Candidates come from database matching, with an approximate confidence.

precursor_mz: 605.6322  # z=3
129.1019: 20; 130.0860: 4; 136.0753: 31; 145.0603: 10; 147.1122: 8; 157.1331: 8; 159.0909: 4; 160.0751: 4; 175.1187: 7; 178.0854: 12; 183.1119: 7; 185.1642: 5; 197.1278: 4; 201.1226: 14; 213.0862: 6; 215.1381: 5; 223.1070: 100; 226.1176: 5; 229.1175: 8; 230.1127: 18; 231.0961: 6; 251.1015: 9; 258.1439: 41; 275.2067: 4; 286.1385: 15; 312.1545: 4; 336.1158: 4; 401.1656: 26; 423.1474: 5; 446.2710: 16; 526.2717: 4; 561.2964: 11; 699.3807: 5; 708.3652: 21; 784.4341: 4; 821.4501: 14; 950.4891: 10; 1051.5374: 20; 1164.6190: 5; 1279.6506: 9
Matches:
- SYD(+57.02)LDITEIFDGNKK (prob. 45%)
- (+57.02)-SYDLDITEIFDGNKK (prob. 25%)
The doubt is over which residue is modified.
Precursor neutral mass: 1813.875 Da
Assignments under the best match: 129.1019 is y1-H2O+ | 130.0860 is y1-NH3+ | 136.0753 is immonium Y | 147.1122 is y1+ | 197.1278 is internal IT-H2O | 201.1226 is internal LD-CO | 213.0862 is internal TE-H2O | 215.1381 is internal IT | 223.1070 is a2+ | 229.1175 is internal LD | 231.0961 is internal TE | 251.1015 is b2+ | 258.1439 is internal D(+57.02)L-CO | 275.2067 is y2+ | 286.1385 is internal D(+57.02)L | 336.1158 is internal YD(+57.02) | 401.1656 is internal D(+57.02)LD | 423.1474 is b3+ | 446.2710 is y4+ | 526.2717 is y9++ | 561.2964 is y5+ | 708.3652 is y6+ | 821.4501 is y7+ | 950.4891 is y8+ | 1051.5374 is y9+ | 1164.6190 is y10+ | 1279.6506 is y11+

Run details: The sample is from Phaeodactylum tricornutum. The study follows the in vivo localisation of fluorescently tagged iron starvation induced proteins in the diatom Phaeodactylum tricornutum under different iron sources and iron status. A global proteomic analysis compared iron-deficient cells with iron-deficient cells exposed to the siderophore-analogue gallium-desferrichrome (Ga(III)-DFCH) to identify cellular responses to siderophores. Recorded for this sample: material: cells. The enzyme used for digestion was trypsin. Note that the instrument was Q Exactive Plus.